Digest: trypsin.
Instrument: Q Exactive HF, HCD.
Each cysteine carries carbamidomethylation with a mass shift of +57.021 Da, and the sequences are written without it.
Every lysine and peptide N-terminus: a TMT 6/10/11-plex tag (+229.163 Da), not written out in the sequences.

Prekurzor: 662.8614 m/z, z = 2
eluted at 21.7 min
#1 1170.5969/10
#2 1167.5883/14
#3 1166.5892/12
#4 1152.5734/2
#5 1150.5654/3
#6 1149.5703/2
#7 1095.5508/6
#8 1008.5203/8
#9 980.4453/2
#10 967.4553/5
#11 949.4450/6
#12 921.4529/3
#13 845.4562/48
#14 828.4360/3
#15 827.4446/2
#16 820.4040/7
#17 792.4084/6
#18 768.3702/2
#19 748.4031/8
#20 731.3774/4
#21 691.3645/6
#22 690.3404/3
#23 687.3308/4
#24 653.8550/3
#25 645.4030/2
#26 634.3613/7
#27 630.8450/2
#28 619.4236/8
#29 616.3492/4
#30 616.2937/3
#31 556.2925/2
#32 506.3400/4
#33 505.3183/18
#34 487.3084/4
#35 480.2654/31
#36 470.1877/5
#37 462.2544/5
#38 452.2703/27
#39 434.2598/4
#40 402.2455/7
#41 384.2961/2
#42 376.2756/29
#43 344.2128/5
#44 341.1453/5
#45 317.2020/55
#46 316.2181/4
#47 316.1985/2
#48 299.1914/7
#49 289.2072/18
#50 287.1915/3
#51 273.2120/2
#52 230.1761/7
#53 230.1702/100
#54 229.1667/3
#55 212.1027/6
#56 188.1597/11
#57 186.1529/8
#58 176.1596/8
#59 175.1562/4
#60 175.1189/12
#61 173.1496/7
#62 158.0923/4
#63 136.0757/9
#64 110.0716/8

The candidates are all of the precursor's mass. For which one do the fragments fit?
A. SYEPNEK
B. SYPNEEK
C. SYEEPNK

The answer is B, SYPNEEK.

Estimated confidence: 99%
Marked peaks: y1 at 376.2756; y2 at 505.3183; y3 at 634.3613; y4 at 748.4031; y5 at 845.4562; y6 at 1008.5203; b1 at 317.2020; b2 at 480.2654; b4 at 691.3645; b5 at 820.4040; b6 at 949.4450; y2-H2O at 487.3084; y3-H2O at 616.3492; y4-NH3 at 731.3774; y5-H2O at 827.4446; y5-NH3 at 828.4360; b2-H2O at 462.2544; a1 at 289.2072; a2 at 452.2703; a5 at 792.4084; a6 at 921.4529; p-H2O^2 at 653.8550; int. PN at 212.1027; int. PNE at 341.1453; int. PNEE at 470.1877; imm Y at 136.0757; whole tag at 230.1702